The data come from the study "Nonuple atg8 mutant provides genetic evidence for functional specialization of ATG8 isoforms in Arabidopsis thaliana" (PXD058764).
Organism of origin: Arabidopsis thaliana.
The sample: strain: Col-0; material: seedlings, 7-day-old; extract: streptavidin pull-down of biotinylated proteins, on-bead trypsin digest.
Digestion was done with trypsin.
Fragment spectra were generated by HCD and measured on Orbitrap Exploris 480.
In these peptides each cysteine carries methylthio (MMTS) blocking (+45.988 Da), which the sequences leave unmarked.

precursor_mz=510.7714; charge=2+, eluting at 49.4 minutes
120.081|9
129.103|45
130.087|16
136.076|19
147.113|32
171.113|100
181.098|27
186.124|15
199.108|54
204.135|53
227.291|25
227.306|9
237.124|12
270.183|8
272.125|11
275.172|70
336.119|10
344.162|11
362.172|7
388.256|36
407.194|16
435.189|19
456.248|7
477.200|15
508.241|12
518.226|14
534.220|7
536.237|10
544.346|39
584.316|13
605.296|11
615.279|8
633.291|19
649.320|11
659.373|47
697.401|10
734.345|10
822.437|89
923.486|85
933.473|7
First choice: PTYDGVIAGK
Estimated probability: 99%
Alternative assignments: none
PTMs: none | Formula: C46H73N11O15 | Error: -0.5 ppm | Backbone bonds with an ion: 9 of 9 | Measured neutral mass: 1019.528 Da | Stretches of unproven order: none
Peak annotations: 147.113 -> y1; 204.135 -> y2; 275.172 -> y3; 388.256 -> y4; 544.346 -> y6; 659.373 -> y7; 822.437 -> y8; 923.486 -> y9; 199.108 -> b2; 362.172 -> b3; 477.200 -> b4; 534.220 -> b5; 633.291 -> b6; 129.103 -> y1-H2O; 130.087 -> y1-NH3; 186.124 -> y2-H2O; 181.098 -> b2-H2O; 344.162 -> b3-H2O; 615.279 -> b6-H2O; 171.113 -> a2; 605.296 -> a6; 270.183 -> GVI internal; 272.125 -> DGV internal; 336.119 -> YDG internal; 435.189 -> YDGV internal; 136.076 -> Y immonium